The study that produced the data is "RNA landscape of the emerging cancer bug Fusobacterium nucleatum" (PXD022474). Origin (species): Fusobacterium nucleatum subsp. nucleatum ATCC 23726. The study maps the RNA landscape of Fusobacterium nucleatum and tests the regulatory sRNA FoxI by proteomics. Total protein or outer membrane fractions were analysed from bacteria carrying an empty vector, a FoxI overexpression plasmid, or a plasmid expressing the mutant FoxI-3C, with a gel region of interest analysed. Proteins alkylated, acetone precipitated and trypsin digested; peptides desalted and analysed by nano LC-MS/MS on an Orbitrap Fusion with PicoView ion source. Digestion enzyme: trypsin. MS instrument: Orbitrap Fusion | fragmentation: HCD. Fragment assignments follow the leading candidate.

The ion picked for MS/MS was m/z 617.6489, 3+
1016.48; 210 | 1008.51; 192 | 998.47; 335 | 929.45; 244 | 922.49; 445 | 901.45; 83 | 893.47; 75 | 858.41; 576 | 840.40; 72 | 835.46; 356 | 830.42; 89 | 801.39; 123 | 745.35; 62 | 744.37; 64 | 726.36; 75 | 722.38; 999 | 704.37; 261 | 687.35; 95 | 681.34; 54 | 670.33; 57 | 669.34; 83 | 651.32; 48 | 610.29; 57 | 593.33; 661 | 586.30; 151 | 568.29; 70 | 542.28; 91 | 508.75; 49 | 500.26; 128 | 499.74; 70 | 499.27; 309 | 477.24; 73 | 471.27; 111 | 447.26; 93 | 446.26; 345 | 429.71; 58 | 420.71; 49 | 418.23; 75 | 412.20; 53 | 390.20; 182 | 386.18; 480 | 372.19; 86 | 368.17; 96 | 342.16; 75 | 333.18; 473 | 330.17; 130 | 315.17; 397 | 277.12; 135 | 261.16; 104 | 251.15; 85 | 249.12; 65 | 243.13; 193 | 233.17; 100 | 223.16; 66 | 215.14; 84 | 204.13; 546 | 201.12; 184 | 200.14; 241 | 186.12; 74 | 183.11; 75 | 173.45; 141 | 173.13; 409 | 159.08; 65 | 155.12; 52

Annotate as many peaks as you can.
{"internal TG": 159.08, "internal IS-CO": 173.13, "internal IS-H2O": 183.11, "y2-H2O": 186.12, "internal IS": 201.12, "y2": 204.13, "internal LE-CO": 215.14, "internal HI-CO": 223.16, "internal FL-CO": 233.17, "internal LE": 243.13, "b2": 249.12, "internal HI": 251.15, "internal FL": 261.16, "internal EF": 277.12, "y3-H2O": 315.17, "internal SLE": 330.17, "y3": 333.18, "b3-H2O": 368.17, "internal LEF-H2O": 372.19, "b3": 386.18, "internal LEF": 390.20, "b9-H2O²⁺": 420.71, "b9²⁺": 429.71, "y4": 446.26, "a4": 471.27, "internal SLEF": 477.24, "b4": 499.27, "b11-H2O²⁺": 499.74, "b11²⁺": 508.75, "b5-H2O": 568.29, "b5": 586.30, "y5": 593.33, "b6-H2O": 669.34, "b6": 687.35, "y6-H2O": 704.37, "y6": 722.38, "b7-H2O": 726.36, "b7": 744.37, "b8": 801.39, "a9": 830.42, "y7": 835.46, "b9-H2O": 840.40, "b9": 858.41, "a10": 901.45, "y8": 922.49, "b10": 929.45, "b11-H2O": 998.47, "b11": 1016.48}

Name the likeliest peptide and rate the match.
FTHISTGGGASLEFLEGK (prob. 99%)